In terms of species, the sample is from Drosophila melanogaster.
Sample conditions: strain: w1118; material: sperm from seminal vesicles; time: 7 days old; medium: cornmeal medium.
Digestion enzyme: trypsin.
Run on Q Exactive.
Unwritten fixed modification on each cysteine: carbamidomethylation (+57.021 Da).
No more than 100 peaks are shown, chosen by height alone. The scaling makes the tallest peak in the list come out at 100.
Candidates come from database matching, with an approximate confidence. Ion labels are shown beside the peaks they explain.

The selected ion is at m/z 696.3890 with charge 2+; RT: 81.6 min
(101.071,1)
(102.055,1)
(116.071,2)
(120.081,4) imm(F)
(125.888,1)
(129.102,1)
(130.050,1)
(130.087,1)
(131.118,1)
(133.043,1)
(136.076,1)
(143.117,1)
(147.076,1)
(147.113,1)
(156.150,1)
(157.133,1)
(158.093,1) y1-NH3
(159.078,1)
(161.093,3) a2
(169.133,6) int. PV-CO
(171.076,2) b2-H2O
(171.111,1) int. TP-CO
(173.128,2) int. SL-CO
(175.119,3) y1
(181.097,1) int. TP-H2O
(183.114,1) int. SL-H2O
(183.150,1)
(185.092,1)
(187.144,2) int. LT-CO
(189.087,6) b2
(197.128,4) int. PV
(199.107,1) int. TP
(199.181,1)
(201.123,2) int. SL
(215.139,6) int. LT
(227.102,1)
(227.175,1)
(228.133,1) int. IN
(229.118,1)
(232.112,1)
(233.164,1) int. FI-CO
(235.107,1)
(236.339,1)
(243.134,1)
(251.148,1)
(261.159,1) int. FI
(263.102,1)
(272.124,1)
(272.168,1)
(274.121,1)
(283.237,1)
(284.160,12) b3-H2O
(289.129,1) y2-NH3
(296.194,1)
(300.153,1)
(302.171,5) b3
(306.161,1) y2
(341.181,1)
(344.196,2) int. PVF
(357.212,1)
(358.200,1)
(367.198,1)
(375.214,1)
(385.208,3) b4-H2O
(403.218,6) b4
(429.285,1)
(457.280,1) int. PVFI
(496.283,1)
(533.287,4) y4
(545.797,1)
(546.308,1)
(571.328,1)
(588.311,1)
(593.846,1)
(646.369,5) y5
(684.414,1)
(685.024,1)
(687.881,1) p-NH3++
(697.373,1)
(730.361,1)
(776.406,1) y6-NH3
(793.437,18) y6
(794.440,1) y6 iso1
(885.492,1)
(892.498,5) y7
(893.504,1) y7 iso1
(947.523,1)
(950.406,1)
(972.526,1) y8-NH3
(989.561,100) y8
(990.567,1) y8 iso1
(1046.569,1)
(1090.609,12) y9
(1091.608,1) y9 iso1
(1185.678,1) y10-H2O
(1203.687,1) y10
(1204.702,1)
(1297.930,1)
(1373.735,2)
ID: TSLTPVFINIMR
Probability: 0.99
Next best: nothing close
Formula: C63H106N16O17S
Monoisotopic mass: 1390.7643 Da
Mass error: -0.6 ppm
Intensity explained: 86%
Cleavages seen: 9 of 11
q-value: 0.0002
Protein match: Male fertility factor kl3 (kl-3, A8Y5B7)
Residues: 762-773
Taxon: Drosophila melanogaster
Order taken from the database: T1-S2, N9-I10